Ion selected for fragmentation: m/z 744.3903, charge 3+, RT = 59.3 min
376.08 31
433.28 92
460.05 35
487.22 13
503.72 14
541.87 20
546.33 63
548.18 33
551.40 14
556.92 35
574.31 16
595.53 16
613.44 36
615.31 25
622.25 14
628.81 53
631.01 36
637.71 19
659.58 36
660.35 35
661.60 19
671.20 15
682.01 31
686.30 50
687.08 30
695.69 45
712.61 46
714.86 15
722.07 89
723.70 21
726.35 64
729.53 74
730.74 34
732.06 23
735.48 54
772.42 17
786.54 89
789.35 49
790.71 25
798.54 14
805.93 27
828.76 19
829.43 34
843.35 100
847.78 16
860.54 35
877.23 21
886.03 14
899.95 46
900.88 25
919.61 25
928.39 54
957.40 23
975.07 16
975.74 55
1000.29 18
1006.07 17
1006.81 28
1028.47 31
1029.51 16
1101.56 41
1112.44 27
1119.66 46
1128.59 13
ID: (tmt)-C(cam)GVEMLSLHDAENIGK(tmt), 99%
Formula: C89[13C]8H161N23[15N]2O30S2
Calculated mass: 2230.1492 Da
Share of listed intensity explained: 46%
Backbone bonds with an ion: 8 of 15
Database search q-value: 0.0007
Protein match: Long-chain-fatty-acid--CoA ligase 5 (Acsl5, Q8JZR0)
Position in protein: 226-241
Precursor neutral mass: 2230.149 Da
Matched peaks:
y1	376.08
y2	433.28
y3 or b3	546.33
b8-H2O++	551.40
y8++	556.92
y9++	613.44
b9++	628.81
b10++	686.30
b11++	722.07
y5-NH3	772.42
b12++	786.54
y5	789.35
b13++ or y13++	843.35
y6	860.54
b14++	899.95
b6 or b15-H2O++	919.61
b15++	928.39
y7	975.74
y8	1112.44
b8	1119.66

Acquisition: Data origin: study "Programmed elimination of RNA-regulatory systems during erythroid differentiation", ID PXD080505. Species in the dataset: Homo sapiens and Mus musculus. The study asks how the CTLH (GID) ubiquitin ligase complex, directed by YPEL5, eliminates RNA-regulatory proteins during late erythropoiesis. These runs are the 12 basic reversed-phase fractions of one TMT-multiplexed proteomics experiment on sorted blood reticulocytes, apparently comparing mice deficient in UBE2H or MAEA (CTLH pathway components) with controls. Sample details: material: sorted blood reticulocytes; method: TMT multiplexed, SPS-MS3 with FAIMS; fraction: BPRP fraction 04. Protein cleavage by trypsin. The fragments were produced by CID. Expect fragment mass errors of up to 0.5 m/z.